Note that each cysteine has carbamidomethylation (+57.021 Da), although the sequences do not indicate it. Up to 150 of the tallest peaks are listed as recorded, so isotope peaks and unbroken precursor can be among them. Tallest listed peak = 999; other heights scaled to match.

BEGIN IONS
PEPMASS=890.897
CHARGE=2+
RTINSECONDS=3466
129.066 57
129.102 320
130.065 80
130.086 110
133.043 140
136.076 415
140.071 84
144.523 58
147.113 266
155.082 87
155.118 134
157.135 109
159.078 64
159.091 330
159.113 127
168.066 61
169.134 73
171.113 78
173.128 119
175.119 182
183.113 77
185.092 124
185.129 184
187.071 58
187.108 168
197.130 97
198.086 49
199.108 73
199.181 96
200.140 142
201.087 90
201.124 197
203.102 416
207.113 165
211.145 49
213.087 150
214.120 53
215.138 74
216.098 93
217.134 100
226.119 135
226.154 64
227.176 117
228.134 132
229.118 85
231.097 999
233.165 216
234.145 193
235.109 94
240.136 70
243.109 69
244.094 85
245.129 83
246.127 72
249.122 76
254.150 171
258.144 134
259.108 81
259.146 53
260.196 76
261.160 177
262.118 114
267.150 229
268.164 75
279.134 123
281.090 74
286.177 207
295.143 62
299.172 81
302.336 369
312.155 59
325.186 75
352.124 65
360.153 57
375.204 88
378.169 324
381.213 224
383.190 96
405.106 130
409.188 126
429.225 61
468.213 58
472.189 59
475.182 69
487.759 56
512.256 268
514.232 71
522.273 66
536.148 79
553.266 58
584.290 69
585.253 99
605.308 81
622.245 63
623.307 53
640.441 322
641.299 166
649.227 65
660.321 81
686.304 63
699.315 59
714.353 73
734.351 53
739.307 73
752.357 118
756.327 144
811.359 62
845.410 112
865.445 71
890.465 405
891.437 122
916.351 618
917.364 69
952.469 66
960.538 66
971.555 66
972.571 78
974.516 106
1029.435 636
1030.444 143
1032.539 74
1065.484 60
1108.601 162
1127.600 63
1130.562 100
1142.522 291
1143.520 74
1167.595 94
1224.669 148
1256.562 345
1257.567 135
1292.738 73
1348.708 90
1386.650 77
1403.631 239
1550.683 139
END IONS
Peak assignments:
b2 231.097
y8 1029.435
y7 916.351
a2 203.102
y10 1256.562
b3 378.169
y1-H2O 129.102
y9 1142.522
y4 512.256
y1 147.113
y11 1403.631
y3 381.213
y2 234.145
y5 641.299
b2-H2O 213.087
y6 756.327
y8+i 1030.444
immonium C(cam) 133.043
y12 1550.683
y10+i 1257.567
CDE internal 405.106
FFN internal 409.188
b6 752.357
y1-NH3 130.086
FNL internal 375.204
CDEM internal 536.148
y9+i 1143.520
b7 865.445
FFNL internal 522.273
b5-NH3 622.245
b3-H2O 360.153
b6-H2O 734.351
Possible peptides:
1. TEFFNLICDEMFSK - 99%
Modifications: only the fixed ones
Chemical formula: C80H117N17O25S2
Monoisotopic mass: 1779.7848 Da
Precursor neutral mass: 1779.779 Da

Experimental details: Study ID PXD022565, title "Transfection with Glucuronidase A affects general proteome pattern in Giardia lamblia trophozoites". Derived from Giardia duodenalis assemblage B. Sample details: strain: WBC6; material: trophozoites; genotype: wild type (untransfected); medium: modified TYI-S-33. Cleaved with trypsin. MS/MS on Q Exactive HF, fragmentation by HCD.